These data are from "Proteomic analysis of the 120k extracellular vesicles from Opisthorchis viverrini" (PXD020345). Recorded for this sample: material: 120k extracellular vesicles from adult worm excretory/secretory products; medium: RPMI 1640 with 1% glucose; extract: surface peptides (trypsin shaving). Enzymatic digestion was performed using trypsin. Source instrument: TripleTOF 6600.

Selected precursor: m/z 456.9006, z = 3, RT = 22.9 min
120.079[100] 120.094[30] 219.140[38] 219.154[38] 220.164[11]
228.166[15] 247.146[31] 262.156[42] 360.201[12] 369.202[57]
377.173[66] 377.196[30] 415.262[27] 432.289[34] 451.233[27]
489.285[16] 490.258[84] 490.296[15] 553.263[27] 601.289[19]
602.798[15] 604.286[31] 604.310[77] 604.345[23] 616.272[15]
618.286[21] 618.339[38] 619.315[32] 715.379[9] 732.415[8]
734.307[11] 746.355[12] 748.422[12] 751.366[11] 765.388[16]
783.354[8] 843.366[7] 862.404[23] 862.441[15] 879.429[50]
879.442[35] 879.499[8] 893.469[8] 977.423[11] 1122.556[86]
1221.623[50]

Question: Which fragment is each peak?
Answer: 262.16 -> y2 +SR; 377.17 -> y3 +D; 490.26 -> y4 +L; 604.31 -> y5 +N; 751.37 -> y6 +F; 1122.56 -> y9 +KNE; 1221.62 -> y10 +V; 247.15 -> b2 +FV; 489.29 -> b4 +KN; 765.39 -> b6 +EF; 879.44 -> b7 +N; 977.42 -> y8-NH3; 553.26 -> y9-NH3++; 602.80 -> y10-NH3++; 601.29 -> b5-NH3; 862.40 -> b7-NH3; 451.23 -> p-NH3+++; 120.08 -> Imm-F

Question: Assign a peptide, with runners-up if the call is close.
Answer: FVKNEFNLDSR
Confidence: almost certain

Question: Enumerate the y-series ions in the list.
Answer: y2, y3, y4, y5, y6, y9 and y10.

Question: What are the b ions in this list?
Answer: b2, b4, b6 and b7.

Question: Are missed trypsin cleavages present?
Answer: Missed cleavage count: 1; located after K3.

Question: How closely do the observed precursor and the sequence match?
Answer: Calc. m/z 456.9017, error -2.5 ppm.